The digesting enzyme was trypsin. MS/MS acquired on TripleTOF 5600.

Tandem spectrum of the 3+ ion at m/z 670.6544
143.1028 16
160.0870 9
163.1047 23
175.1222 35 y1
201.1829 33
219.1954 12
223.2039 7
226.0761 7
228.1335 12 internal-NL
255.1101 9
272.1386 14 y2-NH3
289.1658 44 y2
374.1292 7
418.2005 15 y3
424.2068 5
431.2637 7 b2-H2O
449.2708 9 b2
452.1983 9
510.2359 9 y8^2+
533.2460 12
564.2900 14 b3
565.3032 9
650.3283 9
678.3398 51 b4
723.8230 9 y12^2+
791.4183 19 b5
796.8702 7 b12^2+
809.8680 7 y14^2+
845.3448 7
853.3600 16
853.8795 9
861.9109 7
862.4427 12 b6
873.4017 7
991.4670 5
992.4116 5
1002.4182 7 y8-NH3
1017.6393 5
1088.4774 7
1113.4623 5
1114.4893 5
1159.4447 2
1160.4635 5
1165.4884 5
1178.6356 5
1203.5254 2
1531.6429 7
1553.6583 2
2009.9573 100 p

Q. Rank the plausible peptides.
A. [+304.2054]-SGDNLAEENSRDENR
Confidence: almost certain, 99%

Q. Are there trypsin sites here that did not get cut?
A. The enzyme failed to cut after R11, giving a count of 1.

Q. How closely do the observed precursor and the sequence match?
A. Calculation gives m/z 670.6524, hence an error of +3.0 ppm.

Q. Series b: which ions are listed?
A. b2, b3, b4, b5, b6 and b12.

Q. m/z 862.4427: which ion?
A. At m/z 862.4427 the ion is b6, which denotes the first 6 residues (SGDNLA), charge 1+.